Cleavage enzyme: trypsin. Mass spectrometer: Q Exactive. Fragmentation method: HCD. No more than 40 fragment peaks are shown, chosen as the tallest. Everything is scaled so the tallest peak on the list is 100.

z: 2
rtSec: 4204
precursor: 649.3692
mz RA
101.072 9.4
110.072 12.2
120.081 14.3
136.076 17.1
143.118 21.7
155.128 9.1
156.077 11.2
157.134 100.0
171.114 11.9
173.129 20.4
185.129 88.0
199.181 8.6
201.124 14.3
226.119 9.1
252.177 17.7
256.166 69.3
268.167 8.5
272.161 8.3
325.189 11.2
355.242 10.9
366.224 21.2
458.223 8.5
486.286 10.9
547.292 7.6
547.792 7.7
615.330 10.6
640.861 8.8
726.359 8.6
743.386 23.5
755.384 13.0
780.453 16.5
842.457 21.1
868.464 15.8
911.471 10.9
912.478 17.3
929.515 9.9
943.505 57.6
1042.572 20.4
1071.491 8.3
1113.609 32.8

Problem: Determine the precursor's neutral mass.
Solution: 1296.724 Da. Working: subtract the proton mass 1.00728 from the m/z, then multiply by 2.

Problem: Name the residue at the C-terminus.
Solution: Lysine (K)

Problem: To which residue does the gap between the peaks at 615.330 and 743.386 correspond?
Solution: Observed difference: 128.056. Matching residue: glutamine (Q). Residue mass: 128.059.

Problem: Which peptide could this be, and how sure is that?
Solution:
1) AIAVTVQEMVTK(+8), probability 0.99

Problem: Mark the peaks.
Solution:
- y1, 155.128
- y3, 355.242
- y4, 486.286
- y5, 615.330
- y6, 743.386
- y7, 842.457
- y10, 1113.609
- b2, 185.129
- b3, 256.166
- b9, 943.505
- b10, 1042.572
- y6-17, 726.359
- a2, 157.134
- p-17(2+), 640.861
- internal AV-28, 143.118
- internal AV, 171.114
- internal VT-28, 173.129
- internal VT, 201.124
- internal AVT, 272.161
- Q immonium, 101.072

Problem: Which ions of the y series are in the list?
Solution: y1, y3, y4, y5, y6, y7 and y10.

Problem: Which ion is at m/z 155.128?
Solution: The annotation at m/z 155.128 is y1, which stands for the last residue (K), charge 1+.

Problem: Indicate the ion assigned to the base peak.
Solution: m/z 157.134: a2, the first 2 residues (AI), charge 1+, minus CO.

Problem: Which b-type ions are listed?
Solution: b2, b3, b9 and b10.